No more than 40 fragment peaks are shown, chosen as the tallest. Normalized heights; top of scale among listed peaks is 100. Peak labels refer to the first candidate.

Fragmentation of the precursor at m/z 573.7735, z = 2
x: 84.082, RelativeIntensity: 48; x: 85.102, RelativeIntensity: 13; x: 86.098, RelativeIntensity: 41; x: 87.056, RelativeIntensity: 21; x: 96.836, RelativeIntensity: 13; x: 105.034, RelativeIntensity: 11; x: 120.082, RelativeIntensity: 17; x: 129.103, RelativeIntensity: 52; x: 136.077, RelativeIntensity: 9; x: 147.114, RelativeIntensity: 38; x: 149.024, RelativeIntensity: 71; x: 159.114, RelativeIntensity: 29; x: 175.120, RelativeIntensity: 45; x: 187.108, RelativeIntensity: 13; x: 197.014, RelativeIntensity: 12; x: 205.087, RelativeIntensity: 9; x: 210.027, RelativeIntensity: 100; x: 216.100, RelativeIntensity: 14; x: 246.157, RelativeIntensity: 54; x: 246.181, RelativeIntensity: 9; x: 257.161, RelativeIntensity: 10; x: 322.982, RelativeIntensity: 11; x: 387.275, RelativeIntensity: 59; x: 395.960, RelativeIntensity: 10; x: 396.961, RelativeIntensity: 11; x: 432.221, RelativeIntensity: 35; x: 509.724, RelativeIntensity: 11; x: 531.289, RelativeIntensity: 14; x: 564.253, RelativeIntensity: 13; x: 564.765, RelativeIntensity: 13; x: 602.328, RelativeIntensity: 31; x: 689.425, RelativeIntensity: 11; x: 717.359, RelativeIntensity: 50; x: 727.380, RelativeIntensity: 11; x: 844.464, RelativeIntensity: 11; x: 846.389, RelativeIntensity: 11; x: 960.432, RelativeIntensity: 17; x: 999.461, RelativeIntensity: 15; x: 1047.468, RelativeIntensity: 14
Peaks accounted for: 175.120 -> y1 +R | 246.157 -> y2 +A | 432.221 -> y4 +AN(deam) | 531.289 -> y5 +V | 602.328 -> y6 +A | 717.359 -> y7 +D | 846.389 -> y8 +E | 960.432 -> y9 +N | 1047.468 -> y10 +S | 187.108 -> b2 +VS | 159.114 -> a2 | 564.765 -> parent-H2O²⁺ | 87.056 -> immonium N
Best match: VSNEDAVAN(deam)AR, 99%
Modifications: deamidation on N9
Precursor mass error: +1.0 ppm
Share of listed intensity explained: 36%
Backbone bonds with an ion: 9 of 10

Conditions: The protease used was trypsin. Which instrument? Q Exactive.